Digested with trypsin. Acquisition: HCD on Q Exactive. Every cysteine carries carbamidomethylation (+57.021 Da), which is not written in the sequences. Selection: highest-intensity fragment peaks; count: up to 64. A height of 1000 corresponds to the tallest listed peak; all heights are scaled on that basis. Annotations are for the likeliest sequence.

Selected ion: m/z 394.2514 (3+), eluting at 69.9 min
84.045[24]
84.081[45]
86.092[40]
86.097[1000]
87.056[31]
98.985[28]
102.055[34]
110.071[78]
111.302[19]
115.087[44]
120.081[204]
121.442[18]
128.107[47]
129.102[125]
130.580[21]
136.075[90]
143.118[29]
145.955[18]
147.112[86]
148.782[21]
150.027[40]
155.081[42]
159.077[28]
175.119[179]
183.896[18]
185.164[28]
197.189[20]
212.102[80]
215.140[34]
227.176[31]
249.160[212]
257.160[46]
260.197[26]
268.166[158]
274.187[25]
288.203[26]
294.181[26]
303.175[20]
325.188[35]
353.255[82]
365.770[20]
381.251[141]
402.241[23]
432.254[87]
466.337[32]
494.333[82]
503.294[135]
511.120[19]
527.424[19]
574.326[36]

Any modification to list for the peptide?
The answer is no.

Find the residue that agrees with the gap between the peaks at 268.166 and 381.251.
Difference 113.085, in line with leucine or isoleucine (L/I) (residue mass 113.084).

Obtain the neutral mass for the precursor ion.
1179.732 Da; that is (m/z − 1.00728) times 3.

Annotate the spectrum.
immonium L/I	86.097
internal PG	155.081
internal AS	159.077
y1	175.119
internal II	227.176
y2-17	257.160
b3	268.166
y2	274.187
a4	353.255
b4	381.251
y4	432.254
a5	466.337
b5	494.333
y5	503.294
y6	574.326

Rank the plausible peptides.
IPGIIIAASAVR (high)

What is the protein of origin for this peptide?
DNA replication licensing factor MCM5 (MCM5, P33992), residues 151 to 162.